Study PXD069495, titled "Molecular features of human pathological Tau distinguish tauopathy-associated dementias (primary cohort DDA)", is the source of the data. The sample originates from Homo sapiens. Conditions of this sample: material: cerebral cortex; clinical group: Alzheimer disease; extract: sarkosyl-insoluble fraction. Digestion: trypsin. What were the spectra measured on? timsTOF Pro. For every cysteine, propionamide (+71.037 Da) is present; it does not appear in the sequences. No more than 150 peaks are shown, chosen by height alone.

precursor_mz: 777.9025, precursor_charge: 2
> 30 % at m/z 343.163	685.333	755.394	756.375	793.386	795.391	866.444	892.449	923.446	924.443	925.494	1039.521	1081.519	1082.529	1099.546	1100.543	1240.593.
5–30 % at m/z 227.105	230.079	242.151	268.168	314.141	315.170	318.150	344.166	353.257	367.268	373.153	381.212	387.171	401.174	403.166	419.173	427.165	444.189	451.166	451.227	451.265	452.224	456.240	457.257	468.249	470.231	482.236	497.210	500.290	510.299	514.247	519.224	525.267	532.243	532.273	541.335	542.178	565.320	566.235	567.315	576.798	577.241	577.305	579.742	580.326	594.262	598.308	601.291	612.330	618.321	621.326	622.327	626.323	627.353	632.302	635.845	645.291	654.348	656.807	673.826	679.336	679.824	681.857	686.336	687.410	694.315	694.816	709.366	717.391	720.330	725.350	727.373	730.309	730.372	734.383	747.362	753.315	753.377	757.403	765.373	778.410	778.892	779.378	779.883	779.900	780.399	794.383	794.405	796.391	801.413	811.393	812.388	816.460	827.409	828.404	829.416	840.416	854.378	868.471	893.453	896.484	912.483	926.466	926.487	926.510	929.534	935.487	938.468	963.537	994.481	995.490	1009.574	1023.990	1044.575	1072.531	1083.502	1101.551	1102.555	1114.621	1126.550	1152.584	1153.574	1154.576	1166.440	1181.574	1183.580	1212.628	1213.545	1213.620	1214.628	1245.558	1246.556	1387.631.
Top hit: DNIICGITSVSFSK
Match probability: 99%
Calculated mass: 1553.7759 Da
Matched intensity: 27%
Cleavages seen: 10 of 13
From protein: Guanine nucleotide-binding protein G(I)/G(S)/G(T) subunit beta-1 (GNB1, P62873)
Species: Homo sapiens
Peptide ends: one end was not made by the enzyme
Peak labels: 381.212 y3, 468.249 y4, 567.315 y5, 654.348 y6, 755.394 y7, 868.471 y8, 925.494 y9, 1099.546 y10, 1212.628 y11, 230.079 b2, 343.163 b3, 456.240 b4, 451.227 y4-NH3, 1081.519 y10-H2O, 598.308 y11-NH3 2+, 315.170 a3, 344.166 b3 iso1, 1082.529 y10-H2O iso1, 1100.543 y10 iso1, 1101.551 y10 iso2, 1102.555 y10 iso3, 1213.620 y11 iso1, 1214.628 y11 iso2